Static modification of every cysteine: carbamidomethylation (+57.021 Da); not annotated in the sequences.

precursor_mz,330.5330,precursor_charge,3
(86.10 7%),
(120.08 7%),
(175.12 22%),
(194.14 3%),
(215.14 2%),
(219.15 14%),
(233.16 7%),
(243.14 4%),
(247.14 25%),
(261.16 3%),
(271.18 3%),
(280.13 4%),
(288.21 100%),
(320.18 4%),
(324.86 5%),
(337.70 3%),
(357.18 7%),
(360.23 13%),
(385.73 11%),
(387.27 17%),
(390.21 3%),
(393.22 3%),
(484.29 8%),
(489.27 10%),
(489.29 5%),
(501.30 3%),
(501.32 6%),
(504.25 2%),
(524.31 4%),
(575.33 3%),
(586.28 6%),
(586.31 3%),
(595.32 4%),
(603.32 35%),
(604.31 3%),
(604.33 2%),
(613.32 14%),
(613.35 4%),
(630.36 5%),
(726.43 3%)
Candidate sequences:
1) VFLENVIR (confidence 0.99)
Modifications: none; Molecular formula: C46H76N12O12; Precursor error: +6.7 ppm; Matched intensity: 85%; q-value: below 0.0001; Source protein: Histone H4 (H4C1, P62805); Position in protein: 61-68; Protein's organism: Homo sapiens; Observed mass: 988.577 Da; Residues whose order the peaks leave open: V1-F2
Identified fragments: 175.12 -> y1, 288.21 -> y2, 387.27 -> y3, 194.14 -> y3²⁺, 501.32 -> y4, 630.36 -> y5, 247.14 -> b2, 360.23 -> b3, 489.27 -> b4, 603.32 -> b5, 484.29 -> y4-NH3, 613.32 -> y5-NH3, 726.43 -> y6-NH3, 586.28 -> b5-NH3, 219.15 -> a2, 324.86 -> p-NH3³⁺, 215.14 -> int(LE-CO), 233.16 -> int(FL-CO), 243.14 -> int(LE), 261.16 -> int(FL), 357.18 -> int(LEN), 390.21 -> int(FLE), 504.25 -> int(FLEN), 86.10 -> immonium L/I, 120.08 -> immonium F

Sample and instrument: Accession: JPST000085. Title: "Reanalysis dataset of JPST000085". Species: Homo sapiens. Deep single-shot proteome profiling of a human induced pluripotent stem cell line using a two-meter monolithic silica C18 capillary column without prefractionation. There are no experimental groups; runs appear to be repeated analyses of three samples. iPSC (585A1) protein digest analysed without prefractionation on a 2-m monolithic silica C18 capillary column, TripleTOF 5600; searched with ProteinPilot, X!Tandem and Comet against UniProt/Swiss-Prot human, 1% FDR. Experimental condition: strain: 585A1 induced pluripotent stem cell line; material: cells. The enzyme used for digestion was trypsin. The spectra were recorded on TripleTOF 5600.